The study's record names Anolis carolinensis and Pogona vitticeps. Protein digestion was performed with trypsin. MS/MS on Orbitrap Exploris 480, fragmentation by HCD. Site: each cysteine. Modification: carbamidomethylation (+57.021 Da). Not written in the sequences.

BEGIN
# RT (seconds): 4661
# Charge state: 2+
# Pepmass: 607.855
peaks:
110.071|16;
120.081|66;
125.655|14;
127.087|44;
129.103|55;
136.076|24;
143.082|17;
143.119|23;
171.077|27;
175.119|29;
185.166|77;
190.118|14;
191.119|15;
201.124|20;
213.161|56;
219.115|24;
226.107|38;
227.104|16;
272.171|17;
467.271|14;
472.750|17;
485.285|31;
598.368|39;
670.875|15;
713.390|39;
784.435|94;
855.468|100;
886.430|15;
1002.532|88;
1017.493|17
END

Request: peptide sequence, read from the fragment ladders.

For the precursor at m/z 607.855 in charge state 2+, the neutral mass is 1213.695 Da.

y ions, from the C-terminus, starting at water plus a proton (19.018):
y1 175.119: +156.101 = R
y2 272.171: +97.052 = P
y4 485.285: +213.114 = maybe G + R, or N + V; order not shown
y5 598.368: +113.083 = L/I
y6 713.390: +115.022 = D
y7 784.435: +71.045 = A
y8 855.468: +71.033 = A
y9 1002.532: +147.064 = F
From the final y ion to the whole peptide (MH+): 212.17 = maybe L/I + V; order not shown

Reading, N- to C-terminus: <gap 212.17>FAADL<gap 213.114>PR (unresolved stretches are given as masses). Leu and Ile weigh the same, so both are written L.

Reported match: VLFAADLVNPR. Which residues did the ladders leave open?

212.17: VL, 212.152 by calculation
213.114: VN, 213.111 by calculation
Its calculated mass is 1213.682 Da, and the precursor gives 1213.695.

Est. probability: 99%
Ion assignments: y1 +R at 175.12, y2 +P at 272.17, y4 +VN at 485.29, y5 +L at 598.37, y6 +D at 713.39, y7 +A at 784.44, y8 +A at 855.47, y9 +F at 1002.53, b2 +VL at 213.16, y4-H2O at 467.27, a2 at 185.17, internal AA at 143.08, internal FA-CO at 191.12, internal FA at 219.12, Imm-F at 120.08